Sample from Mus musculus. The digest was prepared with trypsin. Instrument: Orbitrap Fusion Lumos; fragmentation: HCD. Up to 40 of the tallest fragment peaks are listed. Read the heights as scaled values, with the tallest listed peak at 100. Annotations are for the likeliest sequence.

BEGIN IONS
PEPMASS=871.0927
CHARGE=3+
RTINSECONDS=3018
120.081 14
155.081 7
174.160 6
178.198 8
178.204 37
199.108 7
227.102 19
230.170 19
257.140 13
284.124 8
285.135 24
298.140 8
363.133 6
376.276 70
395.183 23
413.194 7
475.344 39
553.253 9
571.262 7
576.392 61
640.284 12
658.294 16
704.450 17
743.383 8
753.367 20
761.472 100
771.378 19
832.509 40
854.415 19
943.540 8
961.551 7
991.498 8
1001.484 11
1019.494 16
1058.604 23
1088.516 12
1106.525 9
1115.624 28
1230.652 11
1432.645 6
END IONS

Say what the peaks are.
{"y1": 376.276, "y2": 475.344, "y3": 576.392, "y4": 704.450, "y5": 761.472, "y6": 832.509, "y7": 961.551, "y8": 1058.604, "y9": 1115.624, "y10": 1230.652, "b2": 285.135, "b3": 413.194, "b5": 571.262, "b6": 658.294, "b7": 771.378, "b9": 1019.494, "b10": 1106.525, "y7-H2O": 943.540, "b3-H2O": 395.183, "b5-H2O": 553.253, "b6-H2O": 640.284, "b8-H2O": 854.415, "b9-H2O": 1001.484, "b10-H2O": 1088.516, "b13-CH4SO": 1432.645, "a2": 257.140, "a7": 743.383, "a9": 991.498, "int GP": 155.081, "int PE-CO": 199.108, "int PE": 227.102, "int GPE": 284.124, "int PEA": 298.140, "int SM[+15.9949]Q": 363.133, "imm(F)": 120.081, "tag ion": 230.170}

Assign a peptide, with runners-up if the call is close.
HFQGTSITFSM[+15.9949]QDGPEAGQTVK[+229.1629]
Est. probability: 0.99

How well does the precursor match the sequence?
The theoretical value, m/z 871.0935, yields a relative error of -0.9 ppm.

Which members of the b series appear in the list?
b2, b3, b5, b6, b7, b9 and b10.